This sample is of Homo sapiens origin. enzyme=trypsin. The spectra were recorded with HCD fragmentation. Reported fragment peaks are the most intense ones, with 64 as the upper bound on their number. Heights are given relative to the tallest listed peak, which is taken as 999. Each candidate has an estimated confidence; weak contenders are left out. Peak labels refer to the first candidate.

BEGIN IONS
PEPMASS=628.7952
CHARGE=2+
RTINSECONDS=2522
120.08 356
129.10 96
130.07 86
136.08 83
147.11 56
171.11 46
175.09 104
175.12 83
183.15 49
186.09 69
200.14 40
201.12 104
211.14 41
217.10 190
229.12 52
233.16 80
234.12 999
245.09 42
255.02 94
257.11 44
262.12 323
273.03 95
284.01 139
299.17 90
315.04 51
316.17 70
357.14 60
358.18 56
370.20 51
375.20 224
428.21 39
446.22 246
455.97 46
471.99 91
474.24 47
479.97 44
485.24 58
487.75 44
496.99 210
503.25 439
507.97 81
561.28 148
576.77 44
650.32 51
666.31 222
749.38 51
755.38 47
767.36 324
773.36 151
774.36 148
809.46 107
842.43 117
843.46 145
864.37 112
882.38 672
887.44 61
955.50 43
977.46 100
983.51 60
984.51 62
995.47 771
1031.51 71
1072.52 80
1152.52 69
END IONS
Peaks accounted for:
147.11: y1+
446.22: y4+
503.25: y5+
666.31: y6+
767.36: y7+
882.38: y8+
995.47: y9+
262.12: b2+
375.20: b3+
129.10: y1-H2O+
428.21: y4-H2O+
485.24: y5-H2O+
864.37: y8-H2O+
977.46: y9-H2O+
245.09: b2-NH3+
358.18: b3-NH3+
234.12: a2+
201.12: internal LD-CO
229.12: internal LD
357.14: internal GPSD
120.08: imm. F
136.08: imm. Y
First choice: NFLDTYGPSDK
P(correct): 99%
Mods: none
Elemental formula: C56H81N13O20
Calculated monoisotopic mass: 1255.5721 Da
Error: +3.0 ppm
Intensity explained: 61%
Observed mass: 1255.576 Da